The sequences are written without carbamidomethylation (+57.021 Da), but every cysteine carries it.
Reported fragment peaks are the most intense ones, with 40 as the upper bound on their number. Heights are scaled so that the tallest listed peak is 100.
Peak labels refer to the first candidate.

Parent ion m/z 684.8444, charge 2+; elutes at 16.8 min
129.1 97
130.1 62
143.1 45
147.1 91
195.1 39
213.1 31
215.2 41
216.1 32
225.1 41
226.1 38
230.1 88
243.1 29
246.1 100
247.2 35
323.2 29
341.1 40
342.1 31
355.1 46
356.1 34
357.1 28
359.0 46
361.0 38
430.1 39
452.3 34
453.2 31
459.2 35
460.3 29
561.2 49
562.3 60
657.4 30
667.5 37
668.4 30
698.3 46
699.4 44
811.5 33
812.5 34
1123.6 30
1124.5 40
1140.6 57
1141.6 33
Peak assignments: y1+ +K 147.1 | y2+ +V 246.1 | y3+ +N[Deamidated] 361.0 | y5+ +AE 561.2 | y6+ +H 698.3 | y7+ +L 811.5 | b2+ +TQ 230.1 | b4+ +ND 459.2 | b10+ 1123.6 | y1-H2O+ 129.1 | b2-NH3+ 213.1
Possible identities:
1. TQNDVLHAEN[Deamidated]VK - 99%
PTMs: deamidation on N10; Monoisotopic mass: 1367.6681 Da; Precursor error: +4.5 ppm; Explained intensity: 36%; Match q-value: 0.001; Neutral mass: 1367.674 Da; Residues whose order the peaks leave open: T1-Q2, N3-D4, A8-E9

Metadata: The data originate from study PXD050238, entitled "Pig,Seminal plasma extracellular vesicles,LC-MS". Sample from Sus scrofa domesticus. Experimental condition: strain: Yorkshire; material: seminal plasma extracellular vesicles; extract: ultracentrifugation-isolated vesicles, urea lysis, FASP trypsin digest. Enzymatic digestion was performed using trypsin. Instrument and fragmentation method: Orbitrap Fusion, HCD. Expect fragment mass errors of up to 0.5 m/z.